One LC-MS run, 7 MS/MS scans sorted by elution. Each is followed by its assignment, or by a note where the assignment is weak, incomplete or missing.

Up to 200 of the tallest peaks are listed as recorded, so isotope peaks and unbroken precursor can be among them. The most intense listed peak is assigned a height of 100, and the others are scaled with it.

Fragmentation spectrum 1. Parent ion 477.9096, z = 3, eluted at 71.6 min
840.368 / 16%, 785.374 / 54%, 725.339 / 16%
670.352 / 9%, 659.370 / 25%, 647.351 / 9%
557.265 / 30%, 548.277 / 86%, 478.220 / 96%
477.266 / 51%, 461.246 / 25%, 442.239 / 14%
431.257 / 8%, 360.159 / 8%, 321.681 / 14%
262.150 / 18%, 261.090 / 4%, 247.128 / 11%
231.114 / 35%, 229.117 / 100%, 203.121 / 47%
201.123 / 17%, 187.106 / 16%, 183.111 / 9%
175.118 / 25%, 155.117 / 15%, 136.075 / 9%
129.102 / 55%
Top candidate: GRIDN(deam)LDVSSQAR (prob. 99%)
Error: -3.1 ppm
Bond coverage: 7 of 12
Marked peaks: 175.118 y1; 442.239 b4; 461.246 y4; 548.277 y5; 557.265 b5; 647.351 y6; 670.352 b6; 785.374 b7

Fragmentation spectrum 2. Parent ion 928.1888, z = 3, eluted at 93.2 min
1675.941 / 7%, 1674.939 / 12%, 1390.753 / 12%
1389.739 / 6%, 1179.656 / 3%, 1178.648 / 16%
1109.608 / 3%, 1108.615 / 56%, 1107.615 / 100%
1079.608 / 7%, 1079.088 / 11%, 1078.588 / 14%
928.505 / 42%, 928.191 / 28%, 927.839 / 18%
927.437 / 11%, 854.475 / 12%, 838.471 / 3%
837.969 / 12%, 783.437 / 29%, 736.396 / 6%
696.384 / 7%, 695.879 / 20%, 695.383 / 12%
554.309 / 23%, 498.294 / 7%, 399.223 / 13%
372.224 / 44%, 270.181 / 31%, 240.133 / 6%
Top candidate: VAVVEKPVEKPVEQAAPGVAPASGVPGAK with an M+1 precursor (prob. 90%)
Bond coverage: 8 of 28
Marked peaks: 240.133 AAP internal; 270.181 b3; 372.224 y4; 399.223 AVVE internal; 498.294 b5; 554.309 y13²⁺; 783.437 y9; 837.969 b16²⁺; 838.471 b16²⁺ isotope; 854.475 y10; 1078.588 y23²⁺; 1079.088 y23²⁺ isotope; 1107.615 y13; 1108.615 y13 isotope; 1178.648 y14; 1179.656 y14 isotope; 1674.939 b16; 1675.941 b16 isotope

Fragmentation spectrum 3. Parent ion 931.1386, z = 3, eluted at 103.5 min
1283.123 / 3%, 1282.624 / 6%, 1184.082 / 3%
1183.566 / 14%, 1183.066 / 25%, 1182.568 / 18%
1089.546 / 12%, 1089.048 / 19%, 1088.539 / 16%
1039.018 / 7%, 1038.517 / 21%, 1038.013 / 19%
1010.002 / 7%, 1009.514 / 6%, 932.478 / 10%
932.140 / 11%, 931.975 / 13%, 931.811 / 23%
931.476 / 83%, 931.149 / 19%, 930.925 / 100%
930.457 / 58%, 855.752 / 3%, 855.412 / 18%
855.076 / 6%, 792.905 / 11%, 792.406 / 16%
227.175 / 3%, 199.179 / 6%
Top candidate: LLAQGMTGPEAHPLSRPSQVEGEAASR with an M+2 precursor (prob. 60%)
Marked peaks: 199.179 a2; 227.175 b2; 792.406 y15²⁺; 792.905 y15²⁺ isotope; 855.076 y25³⁺; 855.412 y25³⁺ isotope; 855.752 y25³⁺ 2nd isotope; 1038.013 y20²⁺; 1038.517 y20²⁺ isotope; 1039.018 y20²⁺ 2nd isotope; 1088.539 y21²⁺; 1089.048 y21²⁺ isotope; 1089.546 y21²⁺ 2nd isotope; 1182.568 y23²⁺; 1183.066 y23²⁺ isotope; 1183.566 y23²⁺ 2nd isotope

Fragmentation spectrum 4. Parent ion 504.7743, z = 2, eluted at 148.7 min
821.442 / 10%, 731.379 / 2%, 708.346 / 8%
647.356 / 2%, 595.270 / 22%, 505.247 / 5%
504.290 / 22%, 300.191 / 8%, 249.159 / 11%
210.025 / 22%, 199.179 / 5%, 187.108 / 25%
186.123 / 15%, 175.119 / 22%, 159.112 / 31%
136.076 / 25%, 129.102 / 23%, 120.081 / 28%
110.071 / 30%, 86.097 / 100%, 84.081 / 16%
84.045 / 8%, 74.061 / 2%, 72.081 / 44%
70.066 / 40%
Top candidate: SVLLGMMTR with an M+1 precursor (prob. 99%)
Bond coverage: 4 of 8
Marked peaks: 72.081 imm(V); 74.061 imm(T); 86.097 imm(L/I); 159.112 a2; 175.119 y1; 187.108 b2; 300.191 b3; 595.270 y5; 708.346 y6; 821.442 y7

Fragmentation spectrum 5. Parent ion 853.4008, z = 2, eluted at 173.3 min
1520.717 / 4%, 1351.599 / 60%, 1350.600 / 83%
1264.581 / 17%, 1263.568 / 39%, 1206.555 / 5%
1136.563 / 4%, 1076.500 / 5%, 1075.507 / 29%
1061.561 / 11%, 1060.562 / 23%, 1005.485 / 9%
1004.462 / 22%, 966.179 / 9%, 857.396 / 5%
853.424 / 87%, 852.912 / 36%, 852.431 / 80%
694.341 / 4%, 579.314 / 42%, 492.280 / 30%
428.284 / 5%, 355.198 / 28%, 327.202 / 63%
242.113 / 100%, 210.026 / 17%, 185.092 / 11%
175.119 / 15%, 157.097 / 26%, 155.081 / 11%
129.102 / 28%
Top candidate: SPGISGMAFYDSPTFK with an M+1 precursor (prob. 99%)
Bond coverage: 11 of 15
Marked peaks: 129.102 y1-H2O; 155.081 PG internal; 157.097 a2; 185.092 b2; 242.113 b3; 327.202 a4; 355.198 b4; 492.280 y4; 579.314 y5; 694.341 y6; 857.396 y7; 1004.462 y8; 1075.507 y9; 1206.555 y10; 1263.568 y11; 1264.581 y11 isotope; 1350.600 y12; 1351.599 y12 isotope; 1520.717 y14

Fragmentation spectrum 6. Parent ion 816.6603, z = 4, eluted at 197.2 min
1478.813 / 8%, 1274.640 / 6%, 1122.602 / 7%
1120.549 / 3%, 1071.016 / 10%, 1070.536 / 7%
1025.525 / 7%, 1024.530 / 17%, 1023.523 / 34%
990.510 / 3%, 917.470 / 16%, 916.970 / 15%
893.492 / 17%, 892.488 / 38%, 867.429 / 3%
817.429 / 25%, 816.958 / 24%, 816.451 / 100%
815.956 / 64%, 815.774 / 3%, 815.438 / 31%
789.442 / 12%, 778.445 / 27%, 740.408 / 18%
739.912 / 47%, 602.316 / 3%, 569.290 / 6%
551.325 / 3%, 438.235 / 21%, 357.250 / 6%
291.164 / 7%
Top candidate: VGEQIC(cam)KDLHDKNPVVFC(cam)VMNGGLIFSGK with an M+2 precursor (prob. 90%)
Bond coverage: 10 of 28
Marked peaks: 291.164 y3; 438.235 y4; 551.325 y5; 778.445 y8; 867.429 b15²⁺; 892.488 y9; 893.492 y9 isotope; 916.970 b16²⁺; 917.470 b16²⁺ isotope; 990.510 b17²⁺; 1023.523 y10; 1024.530 y10 isotope; 1025.525 y10 2nd isotope; 1070.536 b18²⁺; 1122.602 y11

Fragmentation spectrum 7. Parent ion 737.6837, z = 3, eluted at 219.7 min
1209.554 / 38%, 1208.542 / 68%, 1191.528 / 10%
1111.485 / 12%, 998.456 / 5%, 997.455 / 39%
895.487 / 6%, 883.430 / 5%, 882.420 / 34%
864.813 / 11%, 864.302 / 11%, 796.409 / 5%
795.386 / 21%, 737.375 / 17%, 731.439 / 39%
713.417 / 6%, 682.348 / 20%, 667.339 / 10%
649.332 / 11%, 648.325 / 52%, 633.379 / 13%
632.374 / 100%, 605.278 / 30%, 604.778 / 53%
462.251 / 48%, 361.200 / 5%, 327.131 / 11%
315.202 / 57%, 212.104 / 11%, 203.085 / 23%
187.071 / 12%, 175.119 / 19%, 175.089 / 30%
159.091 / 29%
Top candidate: AM(ox)AGLAEVAGNPNDSFWTWR with an M+2 precursor (prob. 85%)
Bond coverage: 9 of 19
Marked peaks: 159.091 imm(W); 175.119 y1; 212.104 NP internal; 327.131 PND internal; 361.200 y2; 462.251 y3; 604.778 y9²⁺; 605.278 y9²⁺ isotope; 648.325 y4; 649.332 y4 isotope; 795.386 y5; 882.420 y6; 883.430 y6 isotope; 997.455 y7; 998.456 y7 isotope; 1111.485 y8; 1191.528 y9-NH3; 1208.542 y9; 1209.554 y9 isotope

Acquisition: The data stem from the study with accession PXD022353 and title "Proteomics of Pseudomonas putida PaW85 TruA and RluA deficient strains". The analysed material came from Pseudomonas putida KT2440. Proteolytic enzyme: trypsin. The data come from LTQ Orbitrap XL.